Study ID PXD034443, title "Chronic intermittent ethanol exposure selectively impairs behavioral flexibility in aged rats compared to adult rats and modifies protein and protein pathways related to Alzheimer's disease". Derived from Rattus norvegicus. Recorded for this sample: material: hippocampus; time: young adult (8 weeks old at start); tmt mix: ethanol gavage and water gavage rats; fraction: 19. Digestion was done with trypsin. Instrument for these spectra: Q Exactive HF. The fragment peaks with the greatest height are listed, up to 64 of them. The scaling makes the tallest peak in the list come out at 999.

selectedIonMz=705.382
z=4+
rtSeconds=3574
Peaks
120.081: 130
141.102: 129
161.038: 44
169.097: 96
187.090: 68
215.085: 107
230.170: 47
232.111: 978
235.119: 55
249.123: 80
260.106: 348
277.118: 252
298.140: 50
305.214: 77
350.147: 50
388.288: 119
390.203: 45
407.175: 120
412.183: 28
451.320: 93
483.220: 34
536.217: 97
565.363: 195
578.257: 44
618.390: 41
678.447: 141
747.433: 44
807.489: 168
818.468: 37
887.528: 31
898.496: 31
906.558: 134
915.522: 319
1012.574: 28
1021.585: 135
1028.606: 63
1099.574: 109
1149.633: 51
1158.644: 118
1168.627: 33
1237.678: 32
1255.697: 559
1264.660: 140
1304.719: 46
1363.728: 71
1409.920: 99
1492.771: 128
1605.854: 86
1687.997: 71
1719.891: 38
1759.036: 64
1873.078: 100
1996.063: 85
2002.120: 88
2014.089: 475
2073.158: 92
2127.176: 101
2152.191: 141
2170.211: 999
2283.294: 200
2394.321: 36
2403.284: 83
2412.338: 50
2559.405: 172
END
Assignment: C(cam)VFELPAENAK(tmtpro)PHDVEINK(tmtpro)
How sure: 99%
Modified residues: carbamidomethylation on C1, a TMTpro tag on K11 and a TMTpro tag on K19 | Theoretical neutral mass: 2817.4980 Da | Explained intensity: 76% | Cleavages seen: 17 of 18 | Observed mass: 2817.499 Da | Order taken from the database: C1-V2
Peak assignments:
ion	m/z
y1+	451.320
y2+	565.363
y3+	678.447
y4+	807.489
y5+	906.558
y6+	1021.585
y7+	1158.644
y8+	1255.697
y9+	1687.997
y10+	1759.036
y11+	1873.078
y12+	2002.120
y13+	2073.158
y14+	2170.211
y15+	2283.294
y16+	2412.338
y17+	2559.405
b2+	260.106
b3+	407.175
b4+	536.217
y8-H2O+	1237.678
y14-H2O+	2152.191
y16-H2O+	2394.321
a2+	232.111
internal PA-CO	141.102
internal PA	169.097
internal PH	235.119
internal FE-CO	249.123
internal FE	277.118
internal PAE	298.140
internal PHD	350.147
internal FEL	390.203
internal PAEN	412.183
internal PAENA	483.220
internal PHDVE	578.257
internal NAK(tmtpro)	618.390
internal ENAK(tmtpro)	747.433
internal PAENAK(tmtpro)	915.522
immonium F	120.081
intact tag	305.214